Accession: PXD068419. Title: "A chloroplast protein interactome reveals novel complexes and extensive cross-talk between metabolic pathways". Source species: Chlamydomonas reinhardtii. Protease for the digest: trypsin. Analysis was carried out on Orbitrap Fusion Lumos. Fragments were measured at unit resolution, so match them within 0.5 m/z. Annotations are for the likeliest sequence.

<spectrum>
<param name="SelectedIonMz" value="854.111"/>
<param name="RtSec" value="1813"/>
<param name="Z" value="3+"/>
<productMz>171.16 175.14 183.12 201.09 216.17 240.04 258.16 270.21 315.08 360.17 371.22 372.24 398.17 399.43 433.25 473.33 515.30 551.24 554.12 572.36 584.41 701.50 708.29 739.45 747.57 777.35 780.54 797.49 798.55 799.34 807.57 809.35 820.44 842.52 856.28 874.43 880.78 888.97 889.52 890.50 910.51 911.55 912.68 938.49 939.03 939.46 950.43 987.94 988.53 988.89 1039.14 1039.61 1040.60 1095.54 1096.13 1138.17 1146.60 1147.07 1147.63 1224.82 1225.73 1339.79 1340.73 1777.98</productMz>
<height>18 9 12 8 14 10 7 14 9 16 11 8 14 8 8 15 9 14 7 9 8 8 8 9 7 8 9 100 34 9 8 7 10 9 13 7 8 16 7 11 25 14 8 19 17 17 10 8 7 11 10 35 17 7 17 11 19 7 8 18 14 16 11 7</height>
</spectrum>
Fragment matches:
- 171.16: b2
- 175.14: y1
- 270.21: b3
- 360.17: y3
- 371.22: b4
- 399.43: y7++
- 473.33: y4
- 572.36: y5
- 584.41: y10++
- 780.54: y7-NH3
- 797.49: y7
- 798.55: y7 iso1
- 809.35: y14++
- 888.97: y15++
- 910.51: y8
- 911.55: y8 iso1
- 938.49: y16++
- 987.94: y17++
- 1039.61: y9
- 1040.60: y9 iso1
- 1095.54: y19++
- 1224.82: y11
- 1225.73: y11 iso1
- 1339.79: y12
- 1340.73: y12 iso1
Candidates, best first:
#1 LGVTNTVVC(cam)NYDGKELPQVLGQR: confident
Formula: C110H182N32O36S
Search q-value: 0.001
Species: Chlamydomonas reinhardtii
Precursor neutral mass: 2559.311 Da
Residues whose order the peaks leave open: L1-G2, N5-T6, N10-Y11, P17-Q18, G21-Q22